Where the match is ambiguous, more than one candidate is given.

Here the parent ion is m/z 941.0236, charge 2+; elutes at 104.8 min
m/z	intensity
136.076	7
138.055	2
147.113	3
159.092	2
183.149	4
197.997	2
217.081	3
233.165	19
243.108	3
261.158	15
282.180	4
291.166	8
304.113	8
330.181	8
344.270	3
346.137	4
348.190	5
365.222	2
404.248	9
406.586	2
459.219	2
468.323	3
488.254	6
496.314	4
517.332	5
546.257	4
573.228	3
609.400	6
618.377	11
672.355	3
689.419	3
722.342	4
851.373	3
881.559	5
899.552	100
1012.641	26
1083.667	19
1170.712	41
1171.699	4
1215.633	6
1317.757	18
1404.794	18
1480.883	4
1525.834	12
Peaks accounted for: 147.113 y1, 217.081 int SE, 233.165 a2, 261.158 b2, 282.180 int ALP, 291.166 y3, 304.113 int SES, 330.181 b3-H2O, 348.190 b3, 404.248 y4, 459.219 b4-H2O, 496.314 int PLATL, 517.332 y5, 546.257 b5-H2O, 618.377 y6, 689.419 y7, 851.373 b8-H2O, 881.559 y9-H2O, 899.552 y9, 1012.641 y10, 1083.667 y11, 1170.712 y12, 1317.757 y13, 1404.794 y14
Best match: LFSESFSALPLATLIGSK
Confidence: 99%
Modifications: none
Elemental formula: C88H141N19O26
Mass error: +1.7 ppm
Bonds covered: 14 of 17
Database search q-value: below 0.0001

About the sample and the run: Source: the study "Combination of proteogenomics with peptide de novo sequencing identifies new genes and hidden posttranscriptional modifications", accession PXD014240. Source organism: Sordaria macrospora. Recorded for this sample: strain: R19027 (wild type); genotype: wild type; genome: PRJNA391581; material: mycelium; time: 7 days; medium: BMM liquid medium; method: trypsin digestion, pH 8. Digestion was done with trypsin.